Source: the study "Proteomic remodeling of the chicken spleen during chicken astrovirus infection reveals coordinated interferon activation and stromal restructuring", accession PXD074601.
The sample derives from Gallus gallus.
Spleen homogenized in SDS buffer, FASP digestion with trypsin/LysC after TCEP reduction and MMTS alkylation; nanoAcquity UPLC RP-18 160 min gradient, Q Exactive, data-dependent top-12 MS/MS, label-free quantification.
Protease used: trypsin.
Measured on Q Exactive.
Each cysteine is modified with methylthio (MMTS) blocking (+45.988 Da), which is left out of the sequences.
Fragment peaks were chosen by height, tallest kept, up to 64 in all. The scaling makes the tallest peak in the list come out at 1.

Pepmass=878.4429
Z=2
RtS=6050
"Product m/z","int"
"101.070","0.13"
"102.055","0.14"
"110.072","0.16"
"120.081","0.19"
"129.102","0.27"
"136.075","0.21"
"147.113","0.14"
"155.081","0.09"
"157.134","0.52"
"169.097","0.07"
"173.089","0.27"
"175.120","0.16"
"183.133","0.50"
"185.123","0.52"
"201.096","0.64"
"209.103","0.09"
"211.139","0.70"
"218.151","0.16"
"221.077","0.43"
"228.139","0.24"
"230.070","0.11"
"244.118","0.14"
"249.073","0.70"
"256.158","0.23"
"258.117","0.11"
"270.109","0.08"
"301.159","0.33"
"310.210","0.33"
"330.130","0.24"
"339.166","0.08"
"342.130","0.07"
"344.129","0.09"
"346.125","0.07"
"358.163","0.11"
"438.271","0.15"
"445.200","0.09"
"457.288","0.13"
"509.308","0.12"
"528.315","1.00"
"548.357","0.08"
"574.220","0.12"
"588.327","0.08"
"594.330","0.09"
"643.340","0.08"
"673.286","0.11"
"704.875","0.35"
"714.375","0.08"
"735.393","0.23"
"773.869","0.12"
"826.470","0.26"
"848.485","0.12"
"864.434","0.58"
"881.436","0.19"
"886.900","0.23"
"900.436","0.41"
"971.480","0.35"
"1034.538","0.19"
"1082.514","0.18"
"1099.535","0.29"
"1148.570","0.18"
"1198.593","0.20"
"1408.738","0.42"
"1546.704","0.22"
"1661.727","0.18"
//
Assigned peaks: 147.113 -> y1+, 218.151 -> y2+, 528.315 -> y5+, 643.340 -> y6+, 714.375 -> y7+, 900.436 -> y9+, 971.480 -> y10+, 1099.535 -> y11+, 1198.593 -> y12+, 1408.738 -> y14+, 704.875 -> y14++, 249.073 -> b2+, 445.200 -> b4+, 129.102 -> y1-H2O+, 1082.514 -> y11-NH3+, 330.130 -> b3-H2O+, 221.077 -> a2+, 310.210 -> int VPL, 438.271 -> int PLVQ, 509.308 -> int PLVQA, 101.070 -> immonium Q, 102.055 -> immonium E
Peptide: CVVPLVQAGEADPNVAK - 0.99
Intensity explained: 41%
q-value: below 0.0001
Protein match: Corrinoid adenosyltransferase MMAB (MMAB, A0A8V0ZJW7)
Location: 212-228
Order not fixed by the main ion series: C1-V2, G9-E10, P13-V15